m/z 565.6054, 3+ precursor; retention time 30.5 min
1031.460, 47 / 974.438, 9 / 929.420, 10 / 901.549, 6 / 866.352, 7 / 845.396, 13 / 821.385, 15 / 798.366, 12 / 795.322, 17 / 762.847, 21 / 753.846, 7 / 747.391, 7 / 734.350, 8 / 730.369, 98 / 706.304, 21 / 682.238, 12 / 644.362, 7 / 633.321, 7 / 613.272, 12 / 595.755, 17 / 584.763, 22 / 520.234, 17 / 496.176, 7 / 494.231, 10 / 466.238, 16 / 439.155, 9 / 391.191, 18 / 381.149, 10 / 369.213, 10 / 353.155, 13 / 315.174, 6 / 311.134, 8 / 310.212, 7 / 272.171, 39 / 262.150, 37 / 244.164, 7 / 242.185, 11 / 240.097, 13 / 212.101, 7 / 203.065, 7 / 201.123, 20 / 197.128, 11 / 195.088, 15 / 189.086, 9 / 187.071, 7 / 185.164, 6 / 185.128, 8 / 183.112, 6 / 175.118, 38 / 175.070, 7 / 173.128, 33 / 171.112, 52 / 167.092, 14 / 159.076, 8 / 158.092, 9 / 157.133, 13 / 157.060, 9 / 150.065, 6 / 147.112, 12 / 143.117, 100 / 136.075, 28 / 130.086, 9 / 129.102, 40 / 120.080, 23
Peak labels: 175.118 [y1]; 262.150 [y2]; 391.191 [y3]; 520.234 [y4]; 633.321 [y5]; 730.369 [y6]; 845.396 [y7]; 974.438 [y8]; 1031.460 [y9]; 584.763 [y10^2]; 613.272 [y11^2]; 706.304 [y13^2]; 762.847 [y14^2]; 798.366 [y15^2]; 171.112 [b2]; 158.092 [y1-17]; 753.846 [y14-18^2]; 143.117 [a2]; 157.133 [int. AL-28]; 159.076 [int. GE-28]; 167.092 [int. GH-28]; 185.128 [int. AL]; 187.071 [int. GE]; 195.088 [int. GH]; 381.149 [int. GEGH]; 439.155 [int. HGED]
Peptide: VALGEGHGEDPLEESR [confident]
Mods: none
Precursor mass error: +2.1 ppm
Explained intensity: 56%
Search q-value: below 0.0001
Source protein: Uncharacterized protein (PHATRDRAFT_48573, B7G7Q5)
Position in protein: 492-507
Order not shown by the fragments: G4-E5

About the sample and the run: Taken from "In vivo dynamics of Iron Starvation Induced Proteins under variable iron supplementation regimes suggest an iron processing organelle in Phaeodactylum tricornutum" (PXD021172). Source organism: Phaeodactylum tricornutum. Experimental condition: material: cells. The digestion used trypsin. The mass spectrometer used for acquisition was Q Exactive Plus.